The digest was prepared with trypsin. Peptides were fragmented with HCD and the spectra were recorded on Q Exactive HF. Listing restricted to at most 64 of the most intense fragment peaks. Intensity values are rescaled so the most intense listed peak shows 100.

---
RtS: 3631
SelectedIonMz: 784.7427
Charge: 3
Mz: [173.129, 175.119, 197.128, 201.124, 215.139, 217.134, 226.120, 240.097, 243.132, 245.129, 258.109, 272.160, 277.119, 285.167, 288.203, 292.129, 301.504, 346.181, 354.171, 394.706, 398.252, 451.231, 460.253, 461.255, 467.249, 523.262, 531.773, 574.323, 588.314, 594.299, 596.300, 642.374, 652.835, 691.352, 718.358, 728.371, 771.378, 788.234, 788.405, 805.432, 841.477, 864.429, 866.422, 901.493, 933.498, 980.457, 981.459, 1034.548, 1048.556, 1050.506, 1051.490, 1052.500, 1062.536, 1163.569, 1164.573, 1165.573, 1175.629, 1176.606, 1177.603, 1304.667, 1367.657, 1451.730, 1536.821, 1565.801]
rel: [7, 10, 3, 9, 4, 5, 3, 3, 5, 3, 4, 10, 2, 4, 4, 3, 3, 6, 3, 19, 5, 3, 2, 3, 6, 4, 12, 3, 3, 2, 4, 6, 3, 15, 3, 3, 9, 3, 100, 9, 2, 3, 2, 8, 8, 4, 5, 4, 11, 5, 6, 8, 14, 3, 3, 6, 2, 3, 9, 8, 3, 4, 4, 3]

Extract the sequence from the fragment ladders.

Precursor m/z = 784.7427, charge = 3+, neutral mass = 2351.206 Da.

y series, reading in from the C-terminus, initial value water plus a proton (19.018):
y1 175.119: +156.101 = R
y 594.299: +419.180 = a gap, not read here
y 691.352: +97.053 = P
y 788.405: +97.053 = P
y 901.493: +113.088 = L/I
y 1048.556: +147.063 = F
y 1177.603: +129.047 = E
From the final y ion to the whole peptide (MH+): 1174.61 = a gap, not read here

The b-ion series, read from the N-terminus, with a start of 1.007 (one proton):
b2 285.167: +284.160 = perhaps Q + R (order unknown)
b3 398.252: +113.085 = L/I
b5 642.374: +244.122 = perhaps F + P, or L/I + M (order unknown)
b6 805.432: +163.058 = Y
b7 933.498: +128.066 = Q
b8 1062.536: +129.038 = E
b9 1175.629: +113.093 = L/I
b10 1304.667: +129.038 = E
b11 1451.730: +147.063 = F

Reading, N- to C-terminus: <gap 284.160>L<gap 244.122>YQELEFLPP<gap 419.180>R (unresolved stretches are given as masses). Mass does not tell L from I, so L stands for either.

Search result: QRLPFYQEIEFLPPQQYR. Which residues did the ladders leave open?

284.160: QR, 284.160 by calculation
244.122: PF, 244.121 by calculation
419.180: QQY, 419.180 by calculation
The whole peptide comes to 2351.206 Da, against 2351.206 measured.

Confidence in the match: 99%
Identified fragments:
y6: 788.405
y6^2: 394.706
y5: 691.352
b8: 1062.536
b8^2: 531.773
y8: 1048.556
y1: 175.119
y9: 1177.603
b6: 805.432
y6-17: 771.378
b10: 1304.667
y7: 901.493
b7: 933.498
b5: 642.374
y5^2: 346.181
b7^2: 467.249
int EI: 243.132
b3: 398.252
int PF-28: 217.134
int QE: 258.109
int EI-28: 215.139
a8: 1034.548
b2: 285.167
b8-17^2: 523.262
b11: 1451.730
b10^2: 652.835
b9^2: 588.314
int PQ: 226.120
parent^2: 1176.606
int YQ: 292.129
int PF: 245.129
int PPQQ: 451.231
int QE-18: 240.097
y4: 594.299
int EF: 277.119
b9: 1175.629